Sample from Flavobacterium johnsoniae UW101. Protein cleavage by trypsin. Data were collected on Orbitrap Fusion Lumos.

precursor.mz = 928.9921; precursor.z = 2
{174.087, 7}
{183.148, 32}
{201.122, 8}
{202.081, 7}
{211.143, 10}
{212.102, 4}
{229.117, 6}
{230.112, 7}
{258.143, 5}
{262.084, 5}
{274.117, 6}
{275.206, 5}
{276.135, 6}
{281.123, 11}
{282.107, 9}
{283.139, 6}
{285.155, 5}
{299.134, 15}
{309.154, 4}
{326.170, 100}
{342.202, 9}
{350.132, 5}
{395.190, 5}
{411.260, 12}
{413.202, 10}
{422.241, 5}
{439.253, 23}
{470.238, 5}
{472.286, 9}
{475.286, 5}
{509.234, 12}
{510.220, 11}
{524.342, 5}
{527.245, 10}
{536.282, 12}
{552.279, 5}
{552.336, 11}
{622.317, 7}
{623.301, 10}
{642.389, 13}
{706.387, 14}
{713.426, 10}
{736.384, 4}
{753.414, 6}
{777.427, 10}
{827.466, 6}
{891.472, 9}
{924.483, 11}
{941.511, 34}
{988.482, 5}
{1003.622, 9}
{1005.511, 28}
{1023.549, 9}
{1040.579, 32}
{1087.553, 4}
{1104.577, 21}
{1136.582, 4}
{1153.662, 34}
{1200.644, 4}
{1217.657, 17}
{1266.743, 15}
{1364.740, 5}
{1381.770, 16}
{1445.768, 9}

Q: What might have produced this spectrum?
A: NSPIDILVNNAGINM(+15.99)KK, confident

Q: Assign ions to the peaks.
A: internal PID (326.170); y11-CH4SO+ (1153.662); y9-CH4SO+ (941.511); y10-CH4SO+ (1040.579); y9+ (1005.511); internal PIDI (439.253); y10+ (1104.577); y11+ (1217.657); y13-CH4SO+ (1381.770); b3+ (299.134); y12-CH4SO+ (1266.743); y6+ (706.387); y6-CH4SO+ (642.389); y4+ (536.282); b5-H2O+ (509.234); b3-H2O+ (281.123); internal PIDIL (552.336); b5-NH3+ (510.220); internal SPID (413.202); b5+ (527.245); y7+ (777.427); b6-NH3+ (623.301); y7-CH4SO+ (713.426); y8+ (891.472); internal IDI (342.202); y13+ (1445.768); b3-NH3+ (282.107); y4-CH4SO+ (472.286); b2+ (202.081); b6-H2O+ (622.317); a2+ (174.087); y8-CH4SO+ (827.466); b7+ (753.414); b4-NH3+ (395.190); y2+ (275.206); internal GIN (285.155); y9-NH3+ (988.482); y3+ (422.241); y11-NH3+ (1200.644); b7-NH3+ (736.384); y10-NH3+ (1087.553)

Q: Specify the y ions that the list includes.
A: y2, y3, y4, y6, y7, y8, y9, y10, y11 and y13.

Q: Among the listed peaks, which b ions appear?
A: b2, b3, b5 and b7.